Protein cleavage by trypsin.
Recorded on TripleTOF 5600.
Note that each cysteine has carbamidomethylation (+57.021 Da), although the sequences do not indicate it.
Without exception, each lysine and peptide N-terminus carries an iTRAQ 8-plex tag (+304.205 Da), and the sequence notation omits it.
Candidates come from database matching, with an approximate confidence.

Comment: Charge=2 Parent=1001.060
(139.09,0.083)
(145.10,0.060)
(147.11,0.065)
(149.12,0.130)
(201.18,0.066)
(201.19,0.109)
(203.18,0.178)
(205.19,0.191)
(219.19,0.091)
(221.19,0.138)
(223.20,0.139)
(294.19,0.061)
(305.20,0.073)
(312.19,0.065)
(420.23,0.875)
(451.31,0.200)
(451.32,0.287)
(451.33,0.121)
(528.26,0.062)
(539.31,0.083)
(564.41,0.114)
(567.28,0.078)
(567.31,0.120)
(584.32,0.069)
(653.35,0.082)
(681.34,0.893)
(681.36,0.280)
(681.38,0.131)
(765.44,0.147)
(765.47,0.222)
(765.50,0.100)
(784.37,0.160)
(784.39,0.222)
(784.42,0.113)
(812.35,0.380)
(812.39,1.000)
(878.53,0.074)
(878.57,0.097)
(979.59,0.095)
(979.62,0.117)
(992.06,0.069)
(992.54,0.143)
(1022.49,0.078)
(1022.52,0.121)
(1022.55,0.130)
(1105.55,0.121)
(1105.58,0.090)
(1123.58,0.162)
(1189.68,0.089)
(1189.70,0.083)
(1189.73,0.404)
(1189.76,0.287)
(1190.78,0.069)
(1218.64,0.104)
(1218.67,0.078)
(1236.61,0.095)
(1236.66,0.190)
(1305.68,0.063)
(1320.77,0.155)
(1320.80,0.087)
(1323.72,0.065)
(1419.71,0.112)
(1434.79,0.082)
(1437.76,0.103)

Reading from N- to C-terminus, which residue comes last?
It is lysine (K).

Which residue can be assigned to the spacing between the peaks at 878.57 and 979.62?
Gap of 101.05 observed, consistent with residue mass 101.05 for threonine (T).

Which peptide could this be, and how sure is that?
DFNMPLTISNLK
Confidence: 99%

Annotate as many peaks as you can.
| m/z | ion |
|---|---|
| 451.32 | y1 |
| 564.41 | y2 |
| 765.47 | y4 |
| 878.57 | y5 |
| 979.62 | y6 |
| 1189.76 | y8 |
| 1320.80 | y9 |
| 420.23 | b1 |
| 567.31 | b2 |
| 681.36 | b3 |
| 812.39 | b4 |
| 1022.52 | b6 |
| 1123.58 | b7 |
| 1236.66 | b8 |
| 1437.76 | b10 |
| 1105.55 | b7-H2O |
| 1218.64 | b8-H2O |
| 1305.68 | b9-H2O |
| 1419.71 | b10-H2O |
| 539.31 | a2 |
| 653.35 | a3 |
| 784.39 | a4 |
| 992.06 | parent-H2O^2 |
| 992.54 | parent-NH3^2 |
| 312.19 | internal PLT |